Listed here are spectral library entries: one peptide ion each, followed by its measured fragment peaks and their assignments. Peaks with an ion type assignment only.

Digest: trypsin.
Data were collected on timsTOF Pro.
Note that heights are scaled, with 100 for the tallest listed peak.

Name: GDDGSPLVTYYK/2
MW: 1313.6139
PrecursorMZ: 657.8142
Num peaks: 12
310.173 13 y2
375.115 9 int(DDGS)
442.247 52 y7^2
473.235 15 y3
563.282 10 y10-NH3^2
574.286 68 y4
648.807 20 precursor-H2O^2
673.348 28 y5
723.341 9 b8-H2O
786.434 39 y6
883.488 100 y7
970.524 38 y8
Probability correct: 99%

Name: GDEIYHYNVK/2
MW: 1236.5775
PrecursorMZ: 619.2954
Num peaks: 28
273.132 9 int(YH-CO)
301.130 18 int(YH)
302.097 31 b3
330.675 8 y5^2
360.224 14 y3
387.185 5 a4
397.165 13 b4-H2O
415.176 35 b4
464.195 20 int(YHY)
514.239 10 int(HYNV)
523.288 52 y4
524.267 13 y8-H2O^2
533.277 9 y8^2
543.251 7 int(EIYH)
550.250 8 a5
577.278 3 int(IYHY)
578.235 29 b5
582.276 3 y9-NH3^2
590.787 7 y9^2
660.345 68 y5
687.306 15 a6
715.300 31 b6
806.379 8 y6-NH3
823.407 100 y6
878.366 19 b7
936.489 24 y7
992.406 9 b8
1237.583 40 precursor
Probability correct: 99%

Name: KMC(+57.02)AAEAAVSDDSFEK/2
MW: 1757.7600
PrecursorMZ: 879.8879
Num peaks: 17
510.256 2 y4
562.247 3 b5
625.288 2 y5
691.291 2 b6
762.337 2 b7
827.343 4 y7
870.877 3 precursor-H2O^2
926.410 2 y8
932.431 3 b9
997.438 1 y9
1068.490 2 y10
1197.520 2 y11
1250.545 1 y12-H2O
1339.590 1 y13
1499.628 2 y14
1630.678 1 y15
1758.765 100 precursor
Probability correct: 99%